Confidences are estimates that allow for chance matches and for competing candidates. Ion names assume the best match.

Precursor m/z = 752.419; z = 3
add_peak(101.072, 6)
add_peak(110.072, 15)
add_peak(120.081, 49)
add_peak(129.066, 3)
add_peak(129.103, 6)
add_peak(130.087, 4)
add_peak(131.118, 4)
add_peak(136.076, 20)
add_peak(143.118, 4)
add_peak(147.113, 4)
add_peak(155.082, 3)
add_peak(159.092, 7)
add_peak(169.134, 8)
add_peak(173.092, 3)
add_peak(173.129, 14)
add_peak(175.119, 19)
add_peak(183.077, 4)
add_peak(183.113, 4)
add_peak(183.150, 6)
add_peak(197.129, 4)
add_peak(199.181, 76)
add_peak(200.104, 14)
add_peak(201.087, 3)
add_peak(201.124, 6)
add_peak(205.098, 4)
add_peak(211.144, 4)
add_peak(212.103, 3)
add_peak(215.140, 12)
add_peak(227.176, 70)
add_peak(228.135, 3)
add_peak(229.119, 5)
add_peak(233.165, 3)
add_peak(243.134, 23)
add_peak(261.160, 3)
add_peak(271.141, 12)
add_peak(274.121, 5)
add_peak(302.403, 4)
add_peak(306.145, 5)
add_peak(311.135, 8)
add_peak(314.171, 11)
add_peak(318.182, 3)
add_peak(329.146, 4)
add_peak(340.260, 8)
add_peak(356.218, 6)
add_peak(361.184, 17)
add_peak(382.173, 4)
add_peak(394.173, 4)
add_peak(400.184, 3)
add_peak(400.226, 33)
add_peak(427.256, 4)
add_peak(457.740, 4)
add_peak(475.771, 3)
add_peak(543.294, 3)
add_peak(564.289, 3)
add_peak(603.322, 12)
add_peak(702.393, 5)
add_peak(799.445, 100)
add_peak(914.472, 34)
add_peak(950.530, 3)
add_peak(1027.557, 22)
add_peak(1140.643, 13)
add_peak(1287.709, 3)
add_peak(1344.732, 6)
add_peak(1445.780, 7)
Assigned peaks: y6 at 799.445; a2 at 199.181; b2 at 227.176; immonium F at 120.081; y7 at 914.472; y6^2 at 400.226; internal LE at 243.134; y8 at 1027.557; y1 at 175.119; y3 at 361.184; internal AQ at 200.104; y9 at 1140.643; y4 at 603.322; internal AQA at 271.141; internal LE-CO at 215.140; internal LEA at 314.171; internal PV-CO at 169.134; b3 at 340.260; internal EAQ-H2O at 311.135; y12 at 1445.780; y11 at 1344.732; immonium Q at 101.072; internal LD-CO at 201.124; internal LLE at 356.218; internal TGF at 306.145; y5 at 702.393; internal LD at 229.119; y7^2 at 457.740; internal PV at 197.129; internal GF at 205.098; internal EAQ at 329.146; internal EA-H2O at 183.077; internal LLEA at 427.256; b10-H2O at 950.530; internal EA at 201.087; internal FL-CO at 233.165; internal EAQA at 400.184; internal FL at 261.160; internal GFL at 318.182; internal AT at 173.092; internal AT-H2O at 155.082; y10 at 1287.709
Candidate sequences:
  LLLEAQAATGFLLDPVK(+114.04)GER (almost certain)
Modified residues: a diglycine remnant of ubiquitin on K17
Theoretical neutral mass: 2254.2321 Da
Intensity explained: 83%
Bonds covered: 13 of 19
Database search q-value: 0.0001
Protein: Plectin (PLEC, Q15149)
Residues: 3859-3878
Taxon: Homo sapiens

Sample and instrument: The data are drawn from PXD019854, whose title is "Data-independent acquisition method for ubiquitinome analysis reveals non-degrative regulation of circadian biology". The specimen is from Homo sapiens. Conditions of this sample: strain: U2OS; material: cells; treatment: MG132 (proteasome inhibitor); dose: 10 µM; time: 4 h; medium: DMEM with 10% fetal bovine serum; extract: diGly (K-ε-GG) antibody enrichment; fraction: pool P1. Proteins were proteolysed with trypsin. Acquisition details: instrument Q Exactive, fragmentation HCD.